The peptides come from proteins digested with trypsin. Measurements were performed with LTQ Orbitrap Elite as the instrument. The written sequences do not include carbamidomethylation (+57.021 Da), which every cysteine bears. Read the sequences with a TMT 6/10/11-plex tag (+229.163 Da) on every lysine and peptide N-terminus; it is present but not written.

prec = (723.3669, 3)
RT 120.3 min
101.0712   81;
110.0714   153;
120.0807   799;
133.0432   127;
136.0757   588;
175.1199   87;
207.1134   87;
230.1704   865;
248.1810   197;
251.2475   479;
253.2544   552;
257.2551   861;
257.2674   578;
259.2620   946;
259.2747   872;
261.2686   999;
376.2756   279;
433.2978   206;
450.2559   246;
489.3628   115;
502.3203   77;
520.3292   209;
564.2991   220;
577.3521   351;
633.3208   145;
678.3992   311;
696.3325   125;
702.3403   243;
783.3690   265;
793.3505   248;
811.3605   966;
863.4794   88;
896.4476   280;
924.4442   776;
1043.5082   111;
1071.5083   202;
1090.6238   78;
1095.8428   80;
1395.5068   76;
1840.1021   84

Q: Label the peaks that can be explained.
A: 376.2756 (y1 +K) | 433.2978 (y2 +G) | 520.3292 (y3 +S) | 577.3521 (y4 +G) | 678.3992 (y5 +T) | 863.4794 (y7 +GQ) | 450.2559 (b2 +GY) | 564.2991 (b3 +N) | 811.3605 (b5 +CS) | 924.4442 (b6 +L) | 1071.5083 (b7 +F) | 502.3203 (y3-H2O) | 793.3505 (b5-H2O) | 783.3690 (a5) | 896.4476 (a6) | 101.0712 (imm. Q) | 120.0807 (imm. F) | 133.0432 (imm. C(cam)) | 136.0757 (imm. Y) | 230.1704 (intact tag)

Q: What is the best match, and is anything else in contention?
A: GYNCSLFAYGQTGSGK
Chance of being right: 0.98